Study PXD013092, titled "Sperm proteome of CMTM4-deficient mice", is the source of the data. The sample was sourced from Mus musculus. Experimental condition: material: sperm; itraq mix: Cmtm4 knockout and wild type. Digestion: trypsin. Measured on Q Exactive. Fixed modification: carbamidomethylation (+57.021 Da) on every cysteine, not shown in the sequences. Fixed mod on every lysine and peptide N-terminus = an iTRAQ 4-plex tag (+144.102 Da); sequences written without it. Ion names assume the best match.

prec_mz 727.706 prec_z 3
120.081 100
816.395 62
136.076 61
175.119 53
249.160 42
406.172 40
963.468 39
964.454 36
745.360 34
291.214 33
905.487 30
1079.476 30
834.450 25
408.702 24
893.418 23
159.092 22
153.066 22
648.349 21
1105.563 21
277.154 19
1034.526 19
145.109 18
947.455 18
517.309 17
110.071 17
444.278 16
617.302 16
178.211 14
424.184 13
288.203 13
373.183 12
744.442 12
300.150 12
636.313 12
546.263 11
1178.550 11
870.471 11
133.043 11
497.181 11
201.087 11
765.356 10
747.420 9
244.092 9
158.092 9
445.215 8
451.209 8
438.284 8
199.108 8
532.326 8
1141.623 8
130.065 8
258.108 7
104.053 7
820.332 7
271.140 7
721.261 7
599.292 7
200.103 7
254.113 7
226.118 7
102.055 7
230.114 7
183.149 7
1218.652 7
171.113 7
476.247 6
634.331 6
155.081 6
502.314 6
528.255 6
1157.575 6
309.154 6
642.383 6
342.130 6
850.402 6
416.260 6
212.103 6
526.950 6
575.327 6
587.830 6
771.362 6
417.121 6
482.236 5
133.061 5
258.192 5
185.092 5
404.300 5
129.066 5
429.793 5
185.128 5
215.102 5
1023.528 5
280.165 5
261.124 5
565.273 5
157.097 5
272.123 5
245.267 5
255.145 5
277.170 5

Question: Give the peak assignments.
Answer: 175.119 y1+ | 288.203 y2+ | 416.260 y3+ | 517.309 y4+ | 648.349 y5+ | 747.420 y6+ | 834.450 y7+ | 905.487 y8+ | 1034.526 y9+ | 1105.563 y10+ | 1218.652 y11+ | 445.215 b3+ | 546.263 b4+ | 617.302 b5+ | 745.360 b6+ | 816.395 b7+ | 963.468 b8+ | 158.092 y1-NH3+ | 528.255 b4-H2O+ | 599.292 b5-H2O+ | 254.113 int AEA-H2O | 271.140 int AQA | 272.123 int AEA | 102.055 E immonium | 104.053 M immonium | 120.081 F immonium | 145.109 cleaved tag

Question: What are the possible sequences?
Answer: NDATAQAFLAEASVMTQLR - 99%

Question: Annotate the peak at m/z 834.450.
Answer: m/z: 834.450 | Ion: y7+ | Description: the last 7 residues (SVMTQLR), charge 1+

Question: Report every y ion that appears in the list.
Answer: y1, y2, y3, y4, y5, y6, y7, y8, y9, y10 and y11.

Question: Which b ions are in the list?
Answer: b3, b4, b5, b6, b7 and b8.